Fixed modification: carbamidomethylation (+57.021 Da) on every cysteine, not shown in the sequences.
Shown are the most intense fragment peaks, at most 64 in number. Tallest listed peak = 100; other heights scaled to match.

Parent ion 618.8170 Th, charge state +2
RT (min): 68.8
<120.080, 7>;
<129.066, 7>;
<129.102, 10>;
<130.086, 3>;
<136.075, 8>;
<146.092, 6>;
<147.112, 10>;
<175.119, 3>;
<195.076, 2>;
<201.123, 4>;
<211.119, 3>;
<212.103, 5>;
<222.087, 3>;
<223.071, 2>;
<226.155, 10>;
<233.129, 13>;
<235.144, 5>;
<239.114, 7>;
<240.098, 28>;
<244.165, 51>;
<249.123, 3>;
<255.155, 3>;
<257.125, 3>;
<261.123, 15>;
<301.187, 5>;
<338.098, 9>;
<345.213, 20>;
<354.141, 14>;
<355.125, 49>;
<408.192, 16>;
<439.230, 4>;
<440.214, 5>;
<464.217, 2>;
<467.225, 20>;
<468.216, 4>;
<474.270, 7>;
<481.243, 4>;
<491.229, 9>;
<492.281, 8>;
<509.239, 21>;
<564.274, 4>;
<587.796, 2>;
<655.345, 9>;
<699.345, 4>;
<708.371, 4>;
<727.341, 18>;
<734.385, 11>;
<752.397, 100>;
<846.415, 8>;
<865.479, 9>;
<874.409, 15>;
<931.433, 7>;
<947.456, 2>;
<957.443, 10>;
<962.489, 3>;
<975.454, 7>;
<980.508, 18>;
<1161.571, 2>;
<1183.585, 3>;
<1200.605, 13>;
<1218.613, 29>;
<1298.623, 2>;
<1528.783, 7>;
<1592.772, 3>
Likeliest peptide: QQDLPYFTPK
Match probability: 99%
Runners-up: nothing close
Formula: C58H85N13O17; Share of listed intensity explained: 74%; Bonds covered: 8 of 9; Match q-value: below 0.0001; From protein: Cytochrome b5 domain-containing protein 1 (g.11296, A0A1B6FRZ1); Protein positions: 28-37; Precursor neutral mass: 1235.619 Da
Marked peaks:
<120.080, 7> (imm(F));
<129.066, 7> (?);
<129.102, 10> (y1-H2O);
<130.086, 3> (y1-NH3);
<136.075, 8> (imm(Y));
<146.092, 6> (?);
<147.112, 10> (y1);
<175.119, 3> (?);
<195.076, 2> (?);
<201.123, 4> (?);
<211.119, 3> (?);
<212.103, 5> (?);
<222.087, 3> (?);
<223.071, 2> (?);
<226.155, 10> (y2-H2O);
<233.129, 13> (int(PY-CO));
<235.144, 5> (?);
<239.114, 7> (b2-H2O);
<240.098, 28> (b2-NH3);
<244.165, 51> (y2);
<249.123, 3> (int(FT));
<255.155, 3> (?);
<257.125, 3> (b2);
<261.123, 15> (int(PY));
<301.187, 5> (?);
<338.098, 9> (?);
<345.213, 20> (y3);
<354.141, 14> (b3-H2O);
<355.125, 49> (b3-NH3);
<408.192, 16> (int(PYF));
<439.230, 4> (?);
<440.214, 5> (?);
<464.217, 2> (?);
<467.225, 20> (b4-H2O);
<468.216, 4> (?);
<474.270, 7> (y4-H2O);
<481.243, 4> (?);
<491.229, 9> (?);
<492.281, 8> (y4);
<509.239, 21> (int(PYFT));
<564.274, 4> (b5-H2O);
<587.796, 2> (?);
<655.345, 9> (y5);
<699.345, 4> (?);
<708.371, 4> (?);
<727.341, 18> (b6-H2O);
<734.385, 11> (y6-H2O);
<752.397, 100> (y6);
<846.415, 8> (?);
<865.479, 9> (y7);
<874.409, 15> (b7-H2O);
<931.433, 7> (?);
<947.456, 2> (?);
<957.443, 10> (?);
<962.489, 3> (y8-H2O);
<975.454, 7> (b8-H2O);
<980.508, 18> (y8);
<1161.571, 2> (?);
<1183.585, 3> (?);
<1200.605, 13> (?);
<1218.613, 29> (?);
<1298.623, 2> (?);
<1528.783, 7> (?);
<1592.772, 3> (?)

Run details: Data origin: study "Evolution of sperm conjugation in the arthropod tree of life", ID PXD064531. Digestion of the proteins employed trypsin. The measurements were made on Orbitrap Fusion Lumos.